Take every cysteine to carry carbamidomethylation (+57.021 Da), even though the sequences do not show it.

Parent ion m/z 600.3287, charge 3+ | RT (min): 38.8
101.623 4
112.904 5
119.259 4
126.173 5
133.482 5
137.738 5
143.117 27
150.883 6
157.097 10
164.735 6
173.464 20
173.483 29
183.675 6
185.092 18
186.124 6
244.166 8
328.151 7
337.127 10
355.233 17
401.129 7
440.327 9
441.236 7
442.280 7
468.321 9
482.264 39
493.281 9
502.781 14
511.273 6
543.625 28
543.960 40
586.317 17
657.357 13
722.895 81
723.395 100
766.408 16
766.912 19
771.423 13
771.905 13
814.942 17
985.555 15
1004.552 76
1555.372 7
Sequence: GIPSPETIPHLAPSASPK
How sure: 0.90
Mods: none | Formula: C81H131N21O25 | Monoisotopic mass: 1797.9625 Da | Explained intensity: 64% | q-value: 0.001 | Protein's organism: Schizosaccharomyces japonicus
Assigned peaks:
143.117: a2
157.097: y3-H2O++
244.166: y2
328.151: internal PET
441.236: internal PETI
502.781: y10++
511.273: y15+++
543.625: y16+++
543.960: y16+++ M+1
586.317: y6
657.357: y7
722.895: y14++
723.395: y14++ M+1
766.408: y15++
766.912: y15++ M+1
814.942: y16++
1004.552: y10

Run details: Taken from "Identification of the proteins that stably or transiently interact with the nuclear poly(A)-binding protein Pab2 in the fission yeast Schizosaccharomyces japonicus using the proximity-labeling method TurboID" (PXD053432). Sample: Schizosaccharomyces japonicus. The protein sample was treated with trypsin for digestion. For these measurements the instrument was Orbitrap Fusion and fragmentation was done by HCD.